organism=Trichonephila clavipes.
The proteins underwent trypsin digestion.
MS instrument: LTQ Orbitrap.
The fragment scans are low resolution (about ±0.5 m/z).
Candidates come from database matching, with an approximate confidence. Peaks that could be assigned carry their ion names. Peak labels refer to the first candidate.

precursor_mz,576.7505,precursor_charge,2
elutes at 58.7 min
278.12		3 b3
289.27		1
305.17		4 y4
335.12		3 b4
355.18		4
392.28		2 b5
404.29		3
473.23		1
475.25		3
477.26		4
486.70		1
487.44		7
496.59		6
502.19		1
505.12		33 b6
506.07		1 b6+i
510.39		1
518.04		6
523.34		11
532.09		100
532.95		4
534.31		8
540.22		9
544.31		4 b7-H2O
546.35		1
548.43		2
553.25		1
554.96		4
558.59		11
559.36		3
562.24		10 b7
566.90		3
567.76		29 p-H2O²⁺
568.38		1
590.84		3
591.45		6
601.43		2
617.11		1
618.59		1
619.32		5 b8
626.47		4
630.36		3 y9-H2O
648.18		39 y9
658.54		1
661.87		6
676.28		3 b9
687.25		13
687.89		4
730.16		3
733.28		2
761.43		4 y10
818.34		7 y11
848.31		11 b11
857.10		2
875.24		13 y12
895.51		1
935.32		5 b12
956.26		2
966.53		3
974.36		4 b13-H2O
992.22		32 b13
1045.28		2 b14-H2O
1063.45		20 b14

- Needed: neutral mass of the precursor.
  1151.486 Da [(m/z − 1.00728) × 2].

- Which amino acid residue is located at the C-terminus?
  A, alanine.

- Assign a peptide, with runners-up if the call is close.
  GGYGGLGGGGDSGAA
Estimated confidence: 99%

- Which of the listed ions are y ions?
  y4, y9, y10, y11 and y12.

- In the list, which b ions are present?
  b3, b4, b5, b6, b7, b8, b9, b11, b12, b13 and b14.